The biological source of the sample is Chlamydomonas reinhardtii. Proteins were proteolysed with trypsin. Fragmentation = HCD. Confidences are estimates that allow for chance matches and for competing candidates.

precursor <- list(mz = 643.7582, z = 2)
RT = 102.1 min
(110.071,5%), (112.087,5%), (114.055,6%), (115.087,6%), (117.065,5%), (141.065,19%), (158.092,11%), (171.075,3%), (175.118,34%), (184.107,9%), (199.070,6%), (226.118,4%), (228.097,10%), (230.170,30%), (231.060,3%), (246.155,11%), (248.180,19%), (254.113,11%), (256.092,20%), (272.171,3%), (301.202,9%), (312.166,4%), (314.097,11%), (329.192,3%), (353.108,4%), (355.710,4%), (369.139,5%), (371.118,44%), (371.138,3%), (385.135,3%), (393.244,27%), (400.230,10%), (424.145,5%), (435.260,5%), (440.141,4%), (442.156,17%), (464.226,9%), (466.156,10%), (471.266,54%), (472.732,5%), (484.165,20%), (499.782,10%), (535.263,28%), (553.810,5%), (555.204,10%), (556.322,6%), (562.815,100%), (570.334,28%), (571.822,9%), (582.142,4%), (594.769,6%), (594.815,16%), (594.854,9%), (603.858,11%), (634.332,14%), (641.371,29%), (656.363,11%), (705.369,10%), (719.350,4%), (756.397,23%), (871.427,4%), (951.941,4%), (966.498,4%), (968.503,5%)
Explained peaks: 175.118 y1; 246.155 y2; 464.226 y4; 535.263 y5; 634.332 y6; 705.369 y7; 114.055 b1; 171.075 b2; 582.142 b5; 158.092 y1-NH3; 329.192 y3-CH4SO; 400.230 y4-CH4SO; 471.266 y5-CH4SO; 570.334 y6-CH4SO; 641.371 y7-CH4SO; 756.397 y8-CH4SO; 871.427 y9-CH4SO; 254.113 b3-H3PO4; 369.139 b4-H3PO4; 484.165 b5-H3PO4; 555.204 b6-H3PO4; 594.769 parent-H3PO4^2+; 112.087 immonium R-NH3
Candidate: (ac)-AGT(ph)DDAVAAM(ox)AR
Posterior probability: 0.99
PTMs: acetylation on the N-terminus, phosphorylation on T3 and oxidation on M10; Explained intensity: 41%; Cleavages seen: 8 of 11; From protein: EF-hand domain-containing protein (CHLRE_12g509350v5, A0A2K3D2Q7); Neutral mass: 1285.502 Da; Order taken from the database: T3-D5, A9-M10